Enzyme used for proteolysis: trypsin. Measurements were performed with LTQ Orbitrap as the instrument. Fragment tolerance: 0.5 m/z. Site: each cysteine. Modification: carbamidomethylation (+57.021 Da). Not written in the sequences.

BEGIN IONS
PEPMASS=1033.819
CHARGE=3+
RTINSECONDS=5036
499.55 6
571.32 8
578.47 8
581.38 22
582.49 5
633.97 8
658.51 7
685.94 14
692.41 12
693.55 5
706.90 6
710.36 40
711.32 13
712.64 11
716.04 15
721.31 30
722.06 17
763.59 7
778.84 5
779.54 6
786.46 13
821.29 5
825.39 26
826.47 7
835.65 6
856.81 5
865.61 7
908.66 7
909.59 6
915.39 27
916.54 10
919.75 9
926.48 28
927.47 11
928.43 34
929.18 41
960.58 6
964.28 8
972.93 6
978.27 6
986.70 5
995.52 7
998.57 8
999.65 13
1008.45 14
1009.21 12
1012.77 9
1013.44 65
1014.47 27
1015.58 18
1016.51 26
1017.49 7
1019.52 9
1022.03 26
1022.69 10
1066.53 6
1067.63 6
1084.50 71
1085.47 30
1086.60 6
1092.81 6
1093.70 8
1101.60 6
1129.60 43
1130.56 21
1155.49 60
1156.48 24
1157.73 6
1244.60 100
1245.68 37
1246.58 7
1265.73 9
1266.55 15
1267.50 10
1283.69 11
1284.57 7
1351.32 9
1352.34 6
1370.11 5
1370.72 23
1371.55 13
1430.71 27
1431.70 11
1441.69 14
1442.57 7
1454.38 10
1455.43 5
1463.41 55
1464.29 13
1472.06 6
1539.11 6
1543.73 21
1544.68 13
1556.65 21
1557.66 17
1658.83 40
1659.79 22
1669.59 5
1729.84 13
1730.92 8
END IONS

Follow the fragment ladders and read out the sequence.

Precursor: m/z 1033.819; charge: 3+; neutral mass: 3098.435 Da.

In the y series, reading runs from the C-terminus and begins at water plus a proton (19.018):
y? 581.38: +562.36 = an unread stretch
y? 710.36: +128.98 = E
y? 825.39: +115.03 = D
y? 926.48: +101.09 = T
y? 1013.44: +86.96 = S
y? 1084.50: +71.06 = A
y? 1155.49: +70.99 = A
y? 1283.69: +128.20 = K/Q
y? 1370.72: +87.03 = S
y? 1441.69: +70.97 = A
y? 1556.65: +114.96 = D
The last y ion falls 1542.79 short of MH+, which corresponds to an unread stretch

With a proton (1.007) as the starting point, the b ladder from the N-terminus reads:
b? 571.32: +570.31 = an unread stretch
b? 658.51: +87.19 = S
b? 786.46: +127.95 = K/Q
b? 915.39: +128.93 = E
b? 1016.51: +101.12 = T
b? 1129.60: +113.09 = L/I
b? 1244.60: +115.00 = D
b? 1430.71: +186.11 = W
b? 1543.73: +113.02 = L/I
b? 1658.83: +115.10 = D
b? 1729.84: +71.01 = A

Reading, N- to C-terminus: <gap 570.31>S(K/Q)ETLDWLDAS(K/Q)AASTDE<gap 562.36> (unresolved stretches are given as masses). L is written for L/I.

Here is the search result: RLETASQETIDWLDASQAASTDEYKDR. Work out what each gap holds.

RLETA weighs 570.313, for the gap of 570.31.
YKDR weighs 562.286, for the gap of 562.36.
Its calculated mass is 3098.443 Da, and the precursor gives 3098.435.

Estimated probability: 99%
Matched peaks: b11 = 1244.60, y9 = 1084.50, y8 = 1013.44, y10 = 1155.49, b26++ = 1463.41, b10 = 1129.60, b14 = 1658.83, y5 = 710.36, b11 iso1 = 1245.68, y16++ = 928.43, y13++ = 721.31, y9 iso1 = 1085.47, y7 = 926.48, b12 = 1430.71, b8 = 915.39, y8 iso1 = 1014.47, b9 = 1016.51, y6 = 825.39, y10 iso1 = 1156.48, y12 = 1370.72, b14 iso1 = 1659.79, y4 = 581.38, b13 = 1543.73, y14 = 1556.65, b10 iso1 = 1130.56, y14 iso1 = 1557.66, b12++ = 716.04, y11-NH3 = 1266.55, b18++ = 1008.45, y12++ = 685.94, y13 = 1441.69, y12 iso1 = 1371.55, b15 = 1729.84, b7 = 786.46, b18-H2O++ = 999.65, b13 iso1 = 1544.68, y5 iso1 = 711.32, y5-H2O = 692.41, b12 iso1 = 1431.70, y7 iso1 = 927.47, y11 = 1283.69, y11-NH3 iso1 = 1267.50, b8 iso1 = 916.54, b26-H2O++ = 1454.38, y24++ = 1351.32, b15 iso1 = 1730.92, b5 = 571.32, y10++ = 578.47, b9-H2O = 998.57, y8-H2O = 995.52, y11 iso1 = 1284.57, y13 iso1 = 1442.57, b15++ = 865.61, b6 = 658.51, b9 iso1 = 1017.49, y15++ = 835.65, y9-H2O = 1066.53, a10 = 1101.60, b17++ = 972.93, y4 iso1 = 582.49, y14++ = 778.84, y5-H2O iso1 = 693.55